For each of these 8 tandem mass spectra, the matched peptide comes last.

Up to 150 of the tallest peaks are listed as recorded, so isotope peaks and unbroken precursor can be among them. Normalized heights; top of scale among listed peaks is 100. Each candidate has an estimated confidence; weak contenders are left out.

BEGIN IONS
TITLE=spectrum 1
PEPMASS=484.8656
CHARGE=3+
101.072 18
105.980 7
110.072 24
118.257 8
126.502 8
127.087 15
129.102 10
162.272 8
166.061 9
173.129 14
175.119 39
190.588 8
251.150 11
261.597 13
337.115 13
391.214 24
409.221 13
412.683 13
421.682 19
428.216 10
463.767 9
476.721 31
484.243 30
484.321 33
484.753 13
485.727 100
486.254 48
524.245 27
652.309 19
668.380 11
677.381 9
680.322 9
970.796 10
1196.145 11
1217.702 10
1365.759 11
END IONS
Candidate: M(+15.99)AHDDSQQDYAR
Certainty: fairly confident
Fragment assignments:
Imm-Q 101.072
Imm-H 110.072
y1+ 175.119
b6++ 337.115
y3+ 409.221
y4+ 524.245
y5+ 652.309

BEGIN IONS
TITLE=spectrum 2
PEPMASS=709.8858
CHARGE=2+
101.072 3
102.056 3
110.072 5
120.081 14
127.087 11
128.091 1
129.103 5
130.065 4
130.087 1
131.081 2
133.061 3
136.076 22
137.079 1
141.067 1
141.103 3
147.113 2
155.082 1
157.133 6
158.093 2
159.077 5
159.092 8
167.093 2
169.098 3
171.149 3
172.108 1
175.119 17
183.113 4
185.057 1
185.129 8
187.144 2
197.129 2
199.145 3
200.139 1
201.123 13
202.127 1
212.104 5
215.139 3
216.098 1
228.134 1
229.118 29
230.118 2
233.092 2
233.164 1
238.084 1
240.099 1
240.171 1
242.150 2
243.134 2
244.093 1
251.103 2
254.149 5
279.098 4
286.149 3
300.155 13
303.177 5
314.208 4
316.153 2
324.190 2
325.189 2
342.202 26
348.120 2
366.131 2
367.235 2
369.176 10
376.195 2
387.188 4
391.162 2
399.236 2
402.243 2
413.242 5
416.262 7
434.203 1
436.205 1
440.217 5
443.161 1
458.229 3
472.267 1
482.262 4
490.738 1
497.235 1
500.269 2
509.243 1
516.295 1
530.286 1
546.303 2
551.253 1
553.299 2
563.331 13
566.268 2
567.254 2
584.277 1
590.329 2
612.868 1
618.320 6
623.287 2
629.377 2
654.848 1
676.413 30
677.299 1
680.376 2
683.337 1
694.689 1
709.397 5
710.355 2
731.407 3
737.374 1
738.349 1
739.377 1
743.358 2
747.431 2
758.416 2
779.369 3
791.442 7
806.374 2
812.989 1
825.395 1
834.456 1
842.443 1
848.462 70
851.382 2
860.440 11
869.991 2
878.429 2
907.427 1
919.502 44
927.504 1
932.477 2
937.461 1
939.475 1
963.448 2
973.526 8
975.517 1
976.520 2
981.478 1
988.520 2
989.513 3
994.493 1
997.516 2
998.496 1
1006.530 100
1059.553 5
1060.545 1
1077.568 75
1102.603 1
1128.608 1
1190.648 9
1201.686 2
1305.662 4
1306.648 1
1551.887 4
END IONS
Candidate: LDIASAGDLFLQR
Certainty: confident
Fragment assignments:
Imm-Q 101.072
Imm-F 120.081
int AS-CO 131.081
int AS-H2O 141.067
int IA-CO 157.133
y1-NH3+ 158.093
int AS 159.077
y1+ 175.119
int IA 185.129
a2+ 201.123
a2+ 13C 202.127
int SAG 216.098
b2+ 229.118
int LQ 242.150
int AGD 244.093
y2-NH3+ 286.149
int DIA 300.155
y2+ 303.177
a3+ 314.208
b3-H2O+ 324.190
b3+ 342.202
int DIAS 387.188
y3-NH3+ 399.236
b4+ 413.242
y3+ 416.262
b5-H2O+ 482.262
b5+ 500.269
y10-H2O++ 530.286
y4-NH3+ 546.303
b6-H2O+ 553.299
y4+ 563.331
y5+ 676.413
b8+ 743.358
y6+ 791.442
y7+ 848.462
y8+ 919.502
y9-H2O+ 988.520
y9-NH3+ 989.513
y9+ 1006.530
y10-H2O+ 1059.553
y10+ 1077.568
y11+ 1190.648

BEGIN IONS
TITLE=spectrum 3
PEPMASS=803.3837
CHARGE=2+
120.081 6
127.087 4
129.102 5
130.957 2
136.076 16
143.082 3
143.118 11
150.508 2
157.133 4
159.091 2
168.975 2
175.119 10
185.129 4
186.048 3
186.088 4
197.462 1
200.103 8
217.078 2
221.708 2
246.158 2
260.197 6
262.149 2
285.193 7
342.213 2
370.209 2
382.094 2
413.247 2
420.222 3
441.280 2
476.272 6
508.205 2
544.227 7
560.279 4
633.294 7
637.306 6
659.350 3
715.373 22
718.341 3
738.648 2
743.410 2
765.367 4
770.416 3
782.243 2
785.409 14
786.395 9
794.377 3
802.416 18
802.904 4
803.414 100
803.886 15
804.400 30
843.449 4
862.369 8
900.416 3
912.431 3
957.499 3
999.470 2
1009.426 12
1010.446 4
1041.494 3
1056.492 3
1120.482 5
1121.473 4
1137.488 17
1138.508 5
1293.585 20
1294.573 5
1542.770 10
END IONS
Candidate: AAGIGVQFNDGDNTAR
Certainty: confident
Fragment assignments:
Imm-F 120.081
b2+ 143.082
y1+ 175.119
b3+ 200.103
y2+ 246.158
a5+ 342.213
b5+ 370.209
y6+ 633.294
p-H2O++ 794.377
y8+ 862.369
y9+ 1009.426
y10-NH3+ 1120.482
y10+ 1137.488
y12+ 1293.585

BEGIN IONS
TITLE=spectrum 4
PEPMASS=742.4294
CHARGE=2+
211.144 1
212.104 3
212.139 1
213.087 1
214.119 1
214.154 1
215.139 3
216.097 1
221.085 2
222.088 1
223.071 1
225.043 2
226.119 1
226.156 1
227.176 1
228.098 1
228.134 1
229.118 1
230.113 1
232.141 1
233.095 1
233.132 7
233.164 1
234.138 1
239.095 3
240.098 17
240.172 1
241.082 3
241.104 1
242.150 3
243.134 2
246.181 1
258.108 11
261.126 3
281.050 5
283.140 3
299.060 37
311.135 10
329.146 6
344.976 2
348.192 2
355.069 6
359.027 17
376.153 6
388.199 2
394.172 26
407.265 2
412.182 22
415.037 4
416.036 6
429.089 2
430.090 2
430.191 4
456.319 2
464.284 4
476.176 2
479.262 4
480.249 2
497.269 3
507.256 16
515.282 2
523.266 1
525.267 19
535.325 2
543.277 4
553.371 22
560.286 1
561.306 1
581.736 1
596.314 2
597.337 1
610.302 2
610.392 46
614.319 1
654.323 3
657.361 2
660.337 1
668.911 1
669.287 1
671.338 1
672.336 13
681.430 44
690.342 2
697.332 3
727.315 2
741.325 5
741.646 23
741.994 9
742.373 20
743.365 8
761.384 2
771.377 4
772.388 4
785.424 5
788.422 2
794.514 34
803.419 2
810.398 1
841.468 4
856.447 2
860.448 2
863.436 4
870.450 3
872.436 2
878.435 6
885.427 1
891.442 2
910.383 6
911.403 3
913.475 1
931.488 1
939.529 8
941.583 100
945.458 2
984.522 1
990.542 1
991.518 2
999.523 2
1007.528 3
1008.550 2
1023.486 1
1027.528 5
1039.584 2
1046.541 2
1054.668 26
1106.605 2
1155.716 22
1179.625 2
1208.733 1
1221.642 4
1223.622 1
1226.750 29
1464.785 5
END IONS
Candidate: EQATIFLAGPPLVK
Certainty: confident
Fragment assignments:
int PL 211.144
int TI 215.139
int AGP 226.119
a2+ 230.113
b2-H2O+ 240.098
b2-NH3+ 241.082
b2-H2O+ 13C 241.104
int LAG 242.150
y2+ 246.181
b2+ 258.108
b3-H2O+ 311.135
b3+ 329.146
int PPLV 407.265
b4-H2O+ 412.182
b4+ 430.191
y4+ 456.319
a5+ 515.282
b5-H2O+ 525.267
b5+ 543.277
y5+ 553.371
y6+ 610.392
b6-H2O+ 672.336
y7+ 681.430
b6+ 690.342
b7-H2O+ 785.424
y8+ 794.514
b9-H2O+ 913.475
b9+ 931.488
y9+ 941.583
y10+ 1054.668
y11+ 1155.716
y12-H2O+ 1208.733
b12-NH3+ 1221.642
y12+ 1226.750

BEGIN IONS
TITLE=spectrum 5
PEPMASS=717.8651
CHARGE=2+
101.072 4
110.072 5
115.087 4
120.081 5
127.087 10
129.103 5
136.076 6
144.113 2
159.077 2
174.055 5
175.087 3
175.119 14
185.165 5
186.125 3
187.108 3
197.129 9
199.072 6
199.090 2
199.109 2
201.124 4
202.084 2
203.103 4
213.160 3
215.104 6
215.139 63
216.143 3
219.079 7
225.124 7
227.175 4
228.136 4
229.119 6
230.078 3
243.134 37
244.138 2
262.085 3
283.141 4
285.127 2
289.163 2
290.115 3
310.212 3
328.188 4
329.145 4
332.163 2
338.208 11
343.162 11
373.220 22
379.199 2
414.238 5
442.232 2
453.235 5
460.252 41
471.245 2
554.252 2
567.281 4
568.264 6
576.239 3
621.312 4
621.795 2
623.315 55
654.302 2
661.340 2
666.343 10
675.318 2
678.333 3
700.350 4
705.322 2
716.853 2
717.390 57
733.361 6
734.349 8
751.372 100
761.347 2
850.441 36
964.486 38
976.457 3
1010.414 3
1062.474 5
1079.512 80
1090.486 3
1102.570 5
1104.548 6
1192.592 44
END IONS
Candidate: ELLDNVQYSPTR
Certainty: confident
Fragment assignments:
Imm-Q 101.072
Imm-Y 136.076
y1+ 175.119
int PT 199.109
int LD-CO 201.124
int DN-CO 202.084
a2+ 215.139
a2+ 13C 216.143
b2-H2O+ 225.124
int LL 227.175
int VQ 228.136
int LD 229.119
int DN 230.078
b2+ 243.134
b2+ 13C 244.138
int DNV 329.145
b3-H2O+ 338.208
int LDN 343.162
y3+ 373.220
int LDNV 442.232
b4-H2O+ 453.235
y4+ 460.252
b4+ 471.245
b5-H2O+ 567.281
b5-NH3+ 568.264
y5+ 623.315
b6-H2O+ 666.343
y6-H2O+ 733.361
y6-NH3+ 734.349
y6+ 751.372
y7+ 850.441
y8+ 964.486
y9+ 1079.512
y10+ 1192.592

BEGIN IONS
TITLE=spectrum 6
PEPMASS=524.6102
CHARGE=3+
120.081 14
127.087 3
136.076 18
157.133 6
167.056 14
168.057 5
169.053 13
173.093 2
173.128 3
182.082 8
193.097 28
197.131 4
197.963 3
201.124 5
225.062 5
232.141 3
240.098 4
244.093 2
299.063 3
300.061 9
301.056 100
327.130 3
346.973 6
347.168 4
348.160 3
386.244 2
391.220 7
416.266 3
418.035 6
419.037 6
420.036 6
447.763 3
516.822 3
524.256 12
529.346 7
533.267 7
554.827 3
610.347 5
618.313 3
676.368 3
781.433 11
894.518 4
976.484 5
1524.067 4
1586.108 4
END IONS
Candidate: GYDQTLLHDLGLAR
Certainty: fairly confident
Fragment assignments:
Imm-Y 136.076
a2+ 193.097
y7++ 391.220
y4+ 416.266
y8++ 447.763
y5+ 529.346
y10++ 554.827
y11-NH3++ 610.347
y12++ 676.368
y7+ 781.433
y8+ 894.518

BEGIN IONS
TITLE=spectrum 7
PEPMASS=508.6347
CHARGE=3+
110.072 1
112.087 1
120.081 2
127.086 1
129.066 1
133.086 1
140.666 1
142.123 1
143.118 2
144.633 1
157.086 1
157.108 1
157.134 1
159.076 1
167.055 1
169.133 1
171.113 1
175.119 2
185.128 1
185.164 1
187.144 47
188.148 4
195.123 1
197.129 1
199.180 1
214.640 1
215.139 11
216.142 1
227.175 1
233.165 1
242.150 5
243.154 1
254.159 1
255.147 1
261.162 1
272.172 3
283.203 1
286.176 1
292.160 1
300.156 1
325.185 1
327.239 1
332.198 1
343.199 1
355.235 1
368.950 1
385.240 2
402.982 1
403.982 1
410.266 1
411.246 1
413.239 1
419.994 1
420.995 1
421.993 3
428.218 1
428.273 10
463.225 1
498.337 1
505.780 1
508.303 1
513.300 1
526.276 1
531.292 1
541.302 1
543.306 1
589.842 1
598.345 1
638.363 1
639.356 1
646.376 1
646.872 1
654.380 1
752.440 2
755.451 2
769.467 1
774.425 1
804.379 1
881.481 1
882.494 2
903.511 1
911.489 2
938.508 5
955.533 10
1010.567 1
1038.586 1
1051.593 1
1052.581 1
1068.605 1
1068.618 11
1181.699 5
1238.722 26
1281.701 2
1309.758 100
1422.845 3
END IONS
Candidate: TLAGLLGELLDRPR
Certainty: confident
Fragment assignments:
Imm-R-NH3 112.087
int AG 129.066
int GL-CO 143.118
y1-H2O+ 157.108
int LA-CO 157.134
int GL 171.113
y1+ 175.119
int LA 185.128
a2+ 187.144
a2+ 13C 188.148
b2-H2O+ 197.129
int LL-CO 199.180
y3++ 214.640
b2+ 215.139
b2+ 13C 216.142
int LL 227.175
int LAG 242.150
int LAG 13C 243.154
y2-NH3+ 255.147
y2+ 272.172
b3+ 286.176
int LGE 300.156
b4-H2O+ 325.185
b4+ 343.199
int LAGL 355.235
y6++ 385.240
y3-H2O+ 410.266
y3-NH3+ 411.246
int LLGE 413.239
y3+ 428.273
y4-NH3+ 526.276
y4+ 543.306
y5-NH3+ 639.356
y12-H2O++ 646.376
y6-NH3+ 752.440
y6+ 769.467
y7-NH3+ 881.481
y8-NH3+ 938.508
y8+ 955.533
y9-NH3+ 1051.593
y9+ 1068.618
y10+ 1181.699
y11+ 1238.722
y12+ 1309.758
y13+ 1422.845

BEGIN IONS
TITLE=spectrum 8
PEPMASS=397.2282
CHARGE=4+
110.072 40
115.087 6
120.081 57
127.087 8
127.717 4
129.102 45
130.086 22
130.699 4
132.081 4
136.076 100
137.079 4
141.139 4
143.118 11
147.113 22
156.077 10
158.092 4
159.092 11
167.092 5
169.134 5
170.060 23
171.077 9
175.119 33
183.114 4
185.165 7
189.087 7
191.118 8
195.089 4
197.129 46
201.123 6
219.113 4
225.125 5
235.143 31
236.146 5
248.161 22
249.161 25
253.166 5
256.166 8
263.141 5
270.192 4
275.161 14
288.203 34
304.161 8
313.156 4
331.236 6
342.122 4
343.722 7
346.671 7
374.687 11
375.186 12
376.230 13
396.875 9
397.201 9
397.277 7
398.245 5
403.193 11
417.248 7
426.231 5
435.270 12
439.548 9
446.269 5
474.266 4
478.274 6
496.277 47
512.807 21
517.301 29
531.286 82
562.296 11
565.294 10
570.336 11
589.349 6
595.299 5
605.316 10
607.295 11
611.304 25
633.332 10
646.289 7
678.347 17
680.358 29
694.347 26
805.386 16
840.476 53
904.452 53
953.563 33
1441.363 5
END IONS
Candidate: LRYEALNRPAQVR
Certainty: confident
Fragment assignments:
b2-NH3++ 127.087
Imm-Y 136.076
Imm-Y 13C 137.079
y1-NH3+ 158.092
y1+ 175.119
b2-NH3+ 253.166
b2+ 270.192
y9++ 512.807
b4+ 562.296
y5+ 570.336
b5+ 633.332
y7+ 840.476
y8+ 953.563

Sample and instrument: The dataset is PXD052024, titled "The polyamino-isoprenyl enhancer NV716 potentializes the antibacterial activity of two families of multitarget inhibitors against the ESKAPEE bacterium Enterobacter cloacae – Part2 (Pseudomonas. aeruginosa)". The biological material was derived from Pseudomonas aeruginosa BWHPSA046. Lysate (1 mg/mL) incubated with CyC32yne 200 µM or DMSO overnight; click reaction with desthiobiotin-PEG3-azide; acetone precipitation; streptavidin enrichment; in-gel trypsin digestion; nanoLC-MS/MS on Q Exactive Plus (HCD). Peptides were generated by digestion with trypsin. Instrument for these spectra: Q Exactive Plus. Peaks come from MaxQuant's processed lists, in which most multiply charged fragments are given as 1+.